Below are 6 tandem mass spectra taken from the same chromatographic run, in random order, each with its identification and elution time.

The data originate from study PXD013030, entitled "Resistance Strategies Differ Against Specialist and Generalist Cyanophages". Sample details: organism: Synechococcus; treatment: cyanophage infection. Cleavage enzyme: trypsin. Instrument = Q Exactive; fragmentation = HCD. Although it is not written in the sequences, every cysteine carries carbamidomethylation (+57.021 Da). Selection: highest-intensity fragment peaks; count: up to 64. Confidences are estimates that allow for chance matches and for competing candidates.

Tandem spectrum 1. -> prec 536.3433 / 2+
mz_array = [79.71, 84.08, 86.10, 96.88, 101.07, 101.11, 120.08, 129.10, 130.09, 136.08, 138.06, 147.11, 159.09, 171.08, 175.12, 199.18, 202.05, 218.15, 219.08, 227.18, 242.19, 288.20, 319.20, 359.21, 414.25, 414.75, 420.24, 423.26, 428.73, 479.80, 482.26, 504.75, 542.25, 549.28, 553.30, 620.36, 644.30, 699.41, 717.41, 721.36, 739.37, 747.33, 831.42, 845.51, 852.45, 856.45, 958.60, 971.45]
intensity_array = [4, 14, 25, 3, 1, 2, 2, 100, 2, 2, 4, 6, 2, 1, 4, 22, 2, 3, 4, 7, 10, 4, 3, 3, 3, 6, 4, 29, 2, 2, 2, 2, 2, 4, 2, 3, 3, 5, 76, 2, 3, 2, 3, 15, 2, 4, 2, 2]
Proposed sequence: LLKPSITTAK
Est. probability: 0.99
Peak annotations: 84.08 = K-NH3 immonium, 86.10 = L/I immonium, 101.11 = K immonium, 129.10 = y1-H2O, 130.09 = y1-NH3, 147.11 = y1, 199.18 = a2, 218.15 = y2, 227.18 = b2, 242.19 = internal LK, 319.20 = y3, 359.21 = y7++, 414.25 = y8-H2O++, 414.75 = y8-NH3++, 420.24 = y4, 423.26 = y8++, 479.80 = y9++, 620.36 = y6, 699.41 = y7-H2O, 717.41 = y7, 845.51 = y8, 958.60 = y9
RT: 74.7 min

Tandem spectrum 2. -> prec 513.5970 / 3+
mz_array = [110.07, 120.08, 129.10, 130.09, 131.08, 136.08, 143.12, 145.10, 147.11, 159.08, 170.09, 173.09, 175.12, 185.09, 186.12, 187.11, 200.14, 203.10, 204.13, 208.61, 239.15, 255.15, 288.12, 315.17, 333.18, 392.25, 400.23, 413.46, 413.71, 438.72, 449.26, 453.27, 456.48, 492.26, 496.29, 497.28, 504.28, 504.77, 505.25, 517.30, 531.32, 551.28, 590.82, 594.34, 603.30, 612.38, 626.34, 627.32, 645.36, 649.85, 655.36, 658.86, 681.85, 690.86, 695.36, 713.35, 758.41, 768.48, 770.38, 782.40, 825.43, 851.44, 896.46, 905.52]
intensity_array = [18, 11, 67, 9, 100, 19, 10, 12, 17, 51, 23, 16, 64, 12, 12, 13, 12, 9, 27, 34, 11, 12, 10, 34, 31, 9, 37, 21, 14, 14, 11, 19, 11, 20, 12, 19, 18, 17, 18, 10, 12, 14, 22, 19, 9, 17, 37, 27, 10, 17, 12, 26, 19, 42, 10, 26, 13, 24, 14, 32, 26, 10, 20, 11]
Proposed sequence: SAEAM(ox)GAHGVVLPQR
Est. probability: 0.99
Peak annotations: 110.07 = H immonium, 131.08 = a2, 159.08 = b2, 175.12 = y1, 288.12 = b3, 400.23 = y3, 453.27 = y8++, 496.29 = y4-NH3, 517.30 = y10++, 590.82 = y11++, 594.34 = y12-CH4SO++, 612.38 = y5, 626.34 = y12++, 658.86 = y13-CH4SO++, 681.85 = y13-H2O++, 690.86 = y13++, 768.48 = y7
RT: 77.1 min

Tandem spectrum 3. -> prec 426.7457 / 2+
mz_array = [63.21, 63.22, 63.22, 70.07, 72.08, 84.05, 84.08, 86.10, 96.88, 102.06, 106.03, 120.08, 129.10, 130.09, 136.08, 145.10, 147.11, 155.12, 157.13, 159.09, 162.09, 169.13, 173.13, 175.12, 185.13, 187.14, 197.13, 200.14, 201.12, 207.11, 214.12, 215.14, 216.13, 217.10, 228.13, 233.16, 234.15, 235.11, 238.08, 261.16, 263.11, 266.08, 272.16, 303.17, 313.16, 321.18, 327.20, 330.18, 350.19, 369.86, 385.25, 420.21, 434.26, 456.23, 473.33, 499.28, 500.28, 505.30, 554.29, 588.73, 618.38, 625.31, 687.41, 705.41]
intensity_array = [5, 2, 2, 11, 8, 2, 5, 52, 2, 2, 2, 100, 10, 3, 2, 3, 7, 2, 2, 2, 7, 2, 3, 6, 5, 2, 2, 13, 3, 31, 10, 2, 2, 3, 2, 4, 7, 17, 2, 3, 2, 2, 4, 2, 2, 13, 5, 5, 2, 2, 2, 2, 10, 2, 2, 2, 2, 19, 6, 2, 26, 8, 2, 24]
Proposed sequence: FSLALSSK
Est. probability: 0.99
Peak annotations: 84.08 = K-NH3 immonium, 86.10 = L/I immonium, 120.08 = F immonium, 129.10 = y1-H2O, 130.09 = y1-NH3, 147.11 = y1, 157.13 = internal LA-CO, 173.13 = internal SL-CO, 185.13 = internal LA, 201.12 = internal SL, 207.11 = a2, 216.13 = y2-H2O, 217.10 = b2-H2O, 234.15 = y2, 235.11 = b2, 272.16 = internal SLA, 321.18 = y3, 330.18 = b3-H2O, 385.25 = internal SLAL, 434.26 = y4, 505.30 = y5, 618.38 = y6, 687.41 = y7-H2O, 705.41 = y7
RT: 121.3 min

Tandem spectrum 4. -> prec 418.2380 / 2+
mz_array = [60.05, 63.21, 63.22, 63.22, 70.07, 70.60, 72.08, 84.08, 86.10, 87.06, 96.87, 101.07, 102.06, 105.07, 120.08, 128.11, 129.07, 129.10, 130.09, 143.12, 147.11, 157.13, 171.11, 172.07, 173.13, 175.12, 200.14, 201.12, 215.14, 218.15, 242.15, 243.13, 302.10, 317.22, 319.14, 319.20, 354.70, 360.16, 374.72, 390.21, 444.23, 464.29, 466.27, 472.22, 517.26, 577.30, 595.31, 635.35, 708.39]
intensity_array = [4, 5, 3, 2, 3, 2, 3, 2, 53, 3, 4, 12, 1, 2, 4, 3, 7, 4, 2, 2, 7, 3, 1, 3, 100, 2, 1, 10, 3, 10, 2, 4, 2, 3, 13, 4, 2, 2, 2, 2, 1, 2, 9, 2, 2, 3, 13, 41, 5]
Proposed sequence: SIGNFVAK
Est. probability: 0.99
Peak annotations: 60.05 = a1, 72.08 = V immonium, 84.08 = K-NH3 immonium, 86.10 = L/I immonium, 87.06 = N immonium, 120.08 = F immonium, 129.10 = y1-H2O, 130.09 = y1-NH3, 143.12 = internal IG-CO, 147.11 = y1, 171.11 = internal IG, 172.07 = internal GN, 173.13 = a2, 200.14 = y2-H2O, 201.12 = b2, 218.15 = y2, 317.22 = y3, 319.14 = internal GNF, 374.72 = y7++, 464.29 = y4, 635.35 = y6
RT: 88.8 min

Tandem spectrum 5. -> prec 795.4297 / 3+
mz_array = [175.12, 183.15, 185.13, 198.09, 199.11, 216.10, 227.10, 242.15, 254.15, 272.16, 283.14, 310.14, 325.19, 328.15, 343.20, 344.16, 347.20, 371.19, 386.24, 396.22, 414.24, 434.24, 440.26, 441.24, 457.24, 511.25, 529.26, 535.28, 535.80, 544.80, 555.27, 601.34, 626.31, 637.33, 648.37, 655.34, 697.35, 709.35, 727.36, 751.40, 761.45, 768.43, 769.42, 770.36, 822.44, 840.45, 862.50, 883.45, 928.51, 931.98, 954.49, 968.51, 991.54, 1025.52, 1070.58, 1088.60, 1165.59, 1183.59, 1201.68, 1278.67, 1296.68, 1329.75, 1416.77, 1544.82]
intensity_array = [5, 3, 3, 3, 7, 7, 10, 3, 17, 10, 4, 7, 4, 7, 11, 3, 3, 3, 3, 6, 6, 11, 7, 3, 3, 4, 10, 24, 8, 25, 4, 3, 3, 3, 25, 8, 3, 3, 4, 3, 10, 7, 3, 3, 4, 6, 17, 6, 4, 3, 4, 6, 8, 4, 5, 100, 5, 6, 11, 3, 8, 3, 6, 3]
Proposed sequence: ASIAADPTLQSQLPETLLTSTAR
Est. probability: 0.99
Peak annotations: 175.12 = y1, 185.13 = internal IA, 198.09 = internal QS-H2O, 199.11 = internal PT, 216.10 = internal QS, 227.10 = internal PE, 242.15 = internal LQ, 254.15 = b3-H2O, 272.16 = b3, 310.14 = internal PET-H2O, 325.19 = b4-H2O, 328.15 = internal PET, 343.20 = b4, 344.16 = internal QSQ, 347.20 = y3, 371.19 = internal IAAD, 386.24 = a5, 396.22 = b5-H2O, 414.24 = b5, 434.24 = y4, 457.24 = internal LQSQ, 511.25 = b6-H2O, 529.26 = b6, 535.28 = y5, 535.80 = y10-H2O++, 544.80 = y10++, 601.34 = y11++, 626.31 = b7, 648.37 = y6, 655.34 = internal PTLQSQ, 709.35 = b8-H2O, 727.36 = b8, 761.45 = y7, 822.44 = b9-H2O, 840.45 = b9, 862.50 = y8, 928.51 = y17++, 968.51 = b10, 991.54 = y9, 1070.58 = y10-H2O, 1088.60 = y10, 1165.59 = b12-H2O, 1183.59 = b12, 1201.68 = y11, 1278.67 = b13-H2O, 1296.68 = b13, 1329.75 = y12, 1416.77 = y13, 1544.82 = y14
RT: 192.0 min

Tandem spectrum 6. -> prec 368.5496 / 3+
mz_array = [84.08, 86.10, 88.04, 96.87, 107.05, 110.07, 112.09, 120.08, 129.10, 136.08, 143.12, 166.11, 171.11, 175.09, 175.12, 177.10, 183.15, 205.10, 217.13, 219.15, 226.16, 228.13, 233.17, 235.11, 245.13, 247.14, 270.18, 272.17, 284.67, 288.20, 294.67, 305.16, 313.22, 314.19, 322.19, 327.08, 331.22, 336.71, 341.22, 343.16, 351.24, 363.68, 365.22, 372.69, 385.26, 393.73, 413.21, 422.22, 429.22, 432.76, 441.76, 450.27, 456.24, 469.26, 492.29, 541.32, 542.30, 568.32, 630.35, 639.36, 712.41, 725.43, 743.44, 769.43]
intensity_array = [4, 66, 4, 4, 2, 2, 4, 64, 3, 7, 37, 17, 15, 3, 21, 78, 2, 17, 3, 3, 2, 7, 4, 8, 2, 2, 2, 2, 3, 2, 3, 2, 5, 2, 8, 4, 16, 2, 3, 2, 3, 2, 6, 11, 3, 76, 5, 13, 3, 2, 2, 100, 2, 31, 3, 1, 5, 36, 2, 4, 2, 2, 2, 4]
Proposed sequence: GFLGGILDRR
Est. probability: 0.99
Peak annotations: 86.10 = L/I immonium, 88.04 = D immonium, 112.09 = R-NH3 immonium, 120.08 = F immonium, 143.12 = internal LG-CO, 166.11 = y2++, 171.11 = internal LG, 175.12 = y1, 177.10 = a2, 205.10 = b2, 228.13 = internal LGG, 314.19 = y2-NH3, 331.22 = y2, 336.71 = y5++, 341.22 = internal LGGI, 365.22 = y6++, 393.73 = y7++, 429.22 = y3-NH3, 441.76 = y8-NH3++, 450.27 = y8++, 541.32 = y4-H2O, 542.30 = y4-NH3, 712.41 = y6-NH3, 769.43 = y7-NH3
RT: 151.0 min